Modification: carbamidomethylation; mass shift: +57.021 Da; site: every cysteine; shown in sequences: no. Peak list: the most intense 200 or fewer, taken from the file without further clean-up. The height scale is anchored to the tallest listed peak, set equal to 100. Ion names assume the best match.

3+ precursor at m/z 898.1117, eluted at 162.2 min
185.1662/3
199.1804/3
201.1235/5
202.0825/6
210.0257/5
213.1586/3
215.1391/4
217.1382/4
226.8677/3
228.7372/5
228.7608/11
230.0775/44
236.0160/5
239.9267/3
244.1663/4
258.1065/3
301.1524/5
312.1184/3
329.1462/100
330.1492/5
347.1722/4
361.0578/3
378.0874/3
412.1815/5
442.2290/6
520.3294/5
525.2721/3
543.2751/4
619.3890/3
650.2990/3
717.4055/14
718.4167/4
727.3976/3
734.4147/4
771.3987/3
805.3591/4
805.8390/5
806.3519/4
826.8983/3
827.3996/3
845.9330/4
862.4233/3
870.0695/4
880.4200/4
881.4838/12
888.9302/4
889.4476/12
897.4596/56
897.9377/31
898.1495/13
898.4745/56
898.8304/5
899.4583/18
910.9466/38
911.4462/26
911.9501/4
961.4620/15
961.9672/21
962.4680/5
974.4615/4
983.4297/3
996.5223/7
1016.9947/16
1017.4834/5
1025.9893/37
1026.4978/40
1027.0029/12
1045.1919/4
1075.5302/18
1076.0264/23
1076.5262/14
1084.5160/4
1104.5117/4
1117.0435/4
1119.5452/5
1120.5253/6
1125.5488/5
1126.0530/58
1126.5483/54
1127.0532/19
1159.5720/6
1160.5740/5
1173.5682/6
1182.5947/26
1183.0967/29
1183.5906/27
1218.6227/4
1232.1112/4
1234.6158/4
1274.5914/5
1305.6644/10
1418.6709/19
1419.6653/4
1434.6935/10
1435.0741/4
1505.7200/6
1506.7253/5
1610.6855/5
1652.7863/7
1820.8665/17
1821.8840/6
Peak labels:
  329.1462 b3
  1126.0530 y20^2
  1126.5483 y20^2 iso1
  230.0775 b2
  1026.4978 y18^2 iso1
  910.9466 y16^2
  1025.9893 y18^2
  1183.0967 y21^2 iso1
  1183.5906 y21^2 iso2
  1182.5947 y21^2
  911.4462 y16^2 iso1
  1076.0264 y19^2 iso1
  961.9672 y17^2 iso1
  1127.0532 y20^2 iso2
  1075.5302 y19^2
  1820.8665 y16
  1016.9947 y18-H2O^2
  961.4620 y17^2
  1076.5262 y19^2 iso2
  717.4055 y5
  889.4476 y7
  1027.0029 y18^2 iso2
  1305.6644 y11
  1434.6935 y12
  1652.7863 y14
  1821.8840 y16 iso1
  442.2290 b4
  202.0825 a2
  1173.5682 y21-H2O^2
  1505.7200 y13
  301.1524 a3
  1119.5452 y9
  962.4680 y17^2 iso2
  1017.4834 y18-NH3^2
  1506.7253 y13 iso1
  330.1492 b3 iso1
  201.1235 internal TV
  911.9501 y16^2 iso2
  1117.0435 y20-H2O^2
  1232.1112 y22^2
  543.2751 b5
  215.1391 internal IT
  1218.6227 y10
  213.1586 internal VI
  862.4233 y15^2
  525.2721 b5-H2O
  827.3996 y14^2 iso1
  771.3987 b7
  826.8983 y14^2
  185.1662 internal VI-CO
  312.1184 b3-NH3
Candidates:
- NDVITVQ(+0.98)TPAFAESVTEGDVRWEK | near certain, 98%
Mods: deamidation on Q7
Calculated monoisotopic mass: 2691.3028 Da
Precursor error: +3.9 ppm
Protein match: Dihydrolipoyllysine-residue succinyltransferase component of 2-oxoglutarate dehydrogenase complex, mitochondrial (Dlst, Q9D2G2)
Neutral mass: 2691.313 Da
Residues the ladder does not order: N1-D2, T16-E17, G18-D19, V20-K24

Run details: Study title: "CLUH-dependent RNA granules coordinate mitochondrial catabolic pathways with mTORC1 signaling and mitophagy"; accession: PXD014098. Organism of origin: Mus musculus. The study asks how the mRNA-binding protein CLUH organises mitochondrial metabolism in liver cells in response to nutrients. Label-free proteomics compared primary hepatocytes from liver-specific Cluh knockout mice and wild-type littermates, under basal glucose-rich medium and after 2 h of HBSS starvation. Proteins extracted in 4% SDS, acetone precipitated, reduced/alkylated, LysC/trypsin digested, SDB-RPS StageTip desalted; Easy nLC 1000 with 50 cm C18 column, 240 min gradient, Q Exactive Plus DDA top10 HCD; MaxQuant LFQ. Recorded for this sample: material: primary hepatocytes; genotype: liver-specific Cluh knockout. The enzyme used for digestion was trypsin. Which fragmentation method? HCD.